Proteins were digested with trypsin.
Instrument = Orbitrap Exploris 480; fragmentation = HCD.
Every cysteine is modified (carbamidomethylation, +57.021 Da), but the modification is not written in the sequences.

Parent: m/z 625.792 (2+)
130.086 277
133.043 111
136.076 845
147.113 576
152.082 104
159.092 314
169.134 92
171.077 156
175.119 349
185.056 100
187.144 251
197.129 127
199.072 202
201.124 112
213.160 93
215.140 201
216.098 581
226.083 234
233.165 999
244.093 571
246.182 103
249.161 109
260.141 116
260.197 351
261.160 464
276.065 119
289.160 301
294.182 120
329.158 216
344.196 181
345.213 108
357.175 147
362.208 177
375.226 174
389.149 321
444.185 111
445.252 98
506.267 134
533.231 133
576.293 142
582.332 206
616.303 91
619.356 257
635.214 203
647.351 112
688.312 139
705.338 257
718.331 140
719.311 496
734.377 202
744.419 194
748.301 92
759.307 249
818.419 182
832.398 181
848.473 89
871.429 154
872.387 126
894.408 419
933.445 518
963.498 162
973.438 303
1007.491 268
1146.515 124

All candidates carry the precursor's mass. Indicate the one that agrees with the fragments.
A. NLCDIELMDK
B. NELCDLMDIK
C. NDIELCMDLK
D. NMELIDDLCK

Answer: B
The b and y ion matches total 2 for A, 10 for B, 4 for C and 1 for D.

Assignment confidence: 99%
Peaks accounted for:
y1-NH3 130.086
imm C(cam) 133.043
y1 147.113
a2 216.098
b2-H2O 226.083
b2 244.093
y2 260.197
b3 357.175
y3 375.226
int(LCD) 389.149
y4 506.267
y5 619.356
y6 734.377
y7 894.408
y8 1007.491